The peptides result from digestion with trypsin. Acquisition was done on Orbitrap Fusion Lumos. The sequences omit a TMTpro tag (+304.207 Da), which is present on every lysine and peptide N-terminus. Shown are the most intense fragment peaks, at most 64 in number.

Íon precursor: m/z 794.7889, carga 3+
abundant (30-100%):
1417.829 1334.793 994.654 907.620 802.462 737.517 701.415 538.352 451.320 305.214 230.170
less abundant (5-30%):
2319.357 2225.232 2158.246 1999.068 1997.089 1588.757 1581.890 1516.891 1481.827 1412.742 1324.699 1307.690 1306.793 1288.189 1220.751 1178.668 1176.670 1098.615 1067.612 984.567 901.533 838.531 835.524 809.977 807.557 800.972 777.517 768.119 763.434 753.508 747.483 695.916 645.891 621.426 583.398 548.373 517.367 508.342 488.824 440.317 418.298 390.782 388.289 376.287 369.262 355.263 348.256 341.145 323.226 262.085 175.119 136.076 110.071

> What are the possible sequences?
KAVSPENM[Oxidation]VTYSK [99%]

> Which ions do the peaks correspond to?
{"451.320": "y1", "538.352": "y2", "701.415": "y3", "802.462": "y4", "901.533": "y5", "737.517": "b1", "369.262": "b1^2", "907.620": "b3", "994.654": "b4", "1220.751": "b6", "1334.793": "b7", "1481.827": "b8", "984.567": "y6-CH4SO", "1098.615": "y7-CH4SO", "1324.699": "y9-CH4SO", "488.824": "b4-H2O^2", "1417.829": "b8-CH4SO", "1516.891": "b9-CH4SO", "1306.793": "a7", "262.085": "int NM[Oxidation]", "341.145": "int PEN", "136.076": "imm. Y", "305.214": "tag ion"}

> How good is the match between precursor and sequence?
From the calculated m/z, 794.7888, an error of +0.1 ppm follows.